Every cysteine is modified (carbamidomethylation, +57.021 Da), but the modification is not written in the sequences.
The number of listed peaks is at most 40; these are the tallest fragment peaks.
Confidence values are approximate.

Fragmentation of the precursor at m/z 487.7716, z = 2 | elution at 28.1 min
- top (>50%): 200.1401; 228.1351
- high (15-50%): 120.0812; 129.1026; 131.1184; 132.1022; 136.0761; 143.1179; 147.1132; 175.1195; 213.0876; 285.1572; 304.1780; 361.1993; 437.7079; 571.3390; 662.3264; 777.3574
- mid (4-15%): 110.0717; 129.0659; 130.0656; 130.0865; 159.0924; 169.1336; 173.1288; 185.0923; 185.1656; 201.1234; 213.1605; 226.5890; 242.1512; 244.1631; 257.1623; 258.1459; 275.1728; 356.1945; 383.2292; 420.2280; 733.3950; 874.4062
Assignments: y1 +K = 147.1132, y4 +AAM = 420.2280, y7 +DVV = 733.3950, b2 +LQ = 242.1512, y1-H2O = 129.1026, y1-NH3 = 130.0865
Hits: {"LQDVVAAMK": 0.90}
Precursor mass error: +2.0 ppm
Backbone bonds with an ion: 3 of 8
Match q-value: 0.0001
Measured neutral mass: 973.529 Da

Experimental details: Taxonomy: Arabidopsis thaliana. Sample conditions: strain: Col-0; genotype: wild type; treatment: 15N metabolic labelling. Protein digestion was performed with trypsin. Acquisition details: instrument Orbitrap Exploris 240, fragmentation HCD.